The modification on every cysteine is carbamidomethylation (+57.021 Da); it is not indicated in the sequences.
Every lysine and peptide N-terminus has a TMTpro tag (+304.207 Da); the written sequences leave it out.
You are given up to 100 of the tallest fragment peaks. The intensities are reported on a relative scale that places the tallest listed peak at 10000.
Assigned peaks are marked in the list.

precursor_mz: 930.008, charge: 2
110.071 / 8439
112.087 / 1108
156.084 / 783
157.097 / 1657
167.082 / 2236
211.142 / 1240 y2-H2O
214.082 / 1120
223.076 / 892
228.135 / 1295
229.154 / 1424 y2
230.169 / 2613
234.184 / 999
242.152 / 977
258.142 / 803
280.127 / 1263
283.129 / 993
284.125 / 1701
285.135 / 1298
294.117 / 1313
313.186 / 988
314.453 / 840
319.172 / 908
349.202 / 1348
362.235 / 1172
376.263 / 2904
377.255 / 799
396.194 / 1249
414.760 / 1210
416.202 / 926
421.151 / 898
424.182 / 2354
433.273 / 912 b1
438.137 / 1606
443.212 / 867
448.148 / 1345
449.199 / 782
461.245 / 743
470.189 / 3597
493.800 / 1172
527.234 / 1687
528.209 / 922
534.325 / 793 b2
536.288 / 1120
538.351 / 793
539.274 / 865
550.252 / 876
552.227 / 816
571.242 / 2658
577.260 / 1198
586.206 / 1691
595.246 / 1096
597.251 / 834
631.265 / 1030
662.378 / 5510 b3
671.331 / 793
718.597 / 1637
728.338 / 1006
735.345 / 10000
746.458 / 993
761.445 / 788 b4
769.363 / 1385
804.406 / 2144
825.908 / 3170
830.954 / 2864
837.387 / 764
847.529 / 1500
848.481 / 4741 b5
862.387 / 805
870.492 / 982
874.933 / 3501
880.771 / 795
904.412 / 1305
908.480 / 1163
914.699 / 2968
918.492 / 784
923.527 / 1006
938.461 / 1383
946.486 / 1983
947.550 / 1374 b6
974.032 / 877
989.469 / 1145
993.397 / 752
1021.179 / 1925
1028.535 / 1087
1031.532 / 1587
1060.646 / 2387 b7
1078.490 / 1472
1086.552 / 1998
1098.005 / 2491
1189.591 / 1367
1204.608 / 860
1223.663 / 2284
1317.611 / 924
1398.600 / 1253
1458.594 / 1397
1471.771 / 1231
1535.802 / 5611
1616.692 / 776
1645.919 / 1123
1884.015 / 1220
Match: QTQVSVLPEGGETPL (tentative, 50%)

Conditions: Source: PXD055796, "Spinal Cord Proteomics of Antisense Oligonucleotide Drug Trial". This one is from Homo sapiens. Protein cleavage by trypsin. Fragmentation by HCD; spectra measured on Orbitrap Astral.